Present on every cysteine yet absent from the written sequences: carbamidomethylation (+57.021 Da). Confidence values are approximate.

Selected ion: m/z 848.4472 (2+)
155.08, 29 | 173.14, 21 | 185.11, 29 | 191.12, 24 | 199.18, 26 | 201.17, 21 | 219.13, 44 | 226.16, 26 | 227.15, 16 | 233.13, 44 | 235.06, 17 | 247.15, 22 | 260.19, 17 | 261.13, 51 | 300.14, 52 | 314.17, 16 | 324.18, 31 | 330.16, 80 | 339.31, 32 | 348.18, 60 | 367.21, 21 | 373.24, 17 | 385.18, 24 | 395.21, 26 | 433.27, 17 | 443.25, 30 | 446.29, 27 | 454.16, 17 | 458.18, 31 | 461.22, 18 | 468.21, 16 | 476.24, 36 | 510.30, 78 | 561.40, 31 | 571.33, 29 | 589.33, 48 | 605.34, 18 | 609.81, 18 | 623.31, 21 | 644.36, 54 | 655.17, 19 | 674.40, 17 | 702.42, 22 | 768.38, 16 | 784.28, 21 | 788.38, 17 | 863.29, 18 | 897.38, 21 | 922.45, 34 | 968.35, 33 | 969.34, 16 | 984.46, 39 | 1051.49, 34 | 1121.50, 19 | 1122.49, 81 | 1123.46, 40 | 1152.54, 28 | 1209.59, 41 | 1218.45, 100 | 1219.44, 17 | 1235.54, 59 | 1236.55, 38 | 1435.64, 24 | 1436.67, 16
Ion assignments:
- y1 +K[Label:13C(6)15N(2)], 155.08
- y3 +AI, 339.31
- y4 +E, 468.21
- y5 +H, 605.34
- y8 +GEM, 922.45
- y9 +E, 1051.49
- y10 +A, 1122.49
- y11 +I, 1235.54
- y13 +SI, 1435.64
- b2 +IF, 261.13
- b3 +S, 348.18
- b4 +I, 461.22
- b3-H2O, 330.16
- b4-H2O, 443.25
- a2, 233.13
- a4 or y7 2+, 433.27
- y10 13C, 1123.46
- y11 13C, 1236.55
- y13 13C, 1436.67
Leading candidate: IFSIIAEGEMHEAIK[Label:13C(6)15N(2)] 0.99
Precursor mass error: +0.3 ppm
Share of listed intensity explained: 36%
Protein match: Importin-5 (IPO5, O00410)
Protein's organism: Homo sapiens

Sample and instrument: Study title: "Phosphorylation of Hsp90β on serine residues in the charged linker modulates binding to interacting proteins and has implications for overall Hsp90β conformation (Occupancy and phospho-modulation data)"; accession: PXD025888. Biological source: Homo sapiens. Instrument | Orbitrap Fusion. The fragment scans are low resolution (about ±0.5 m/z).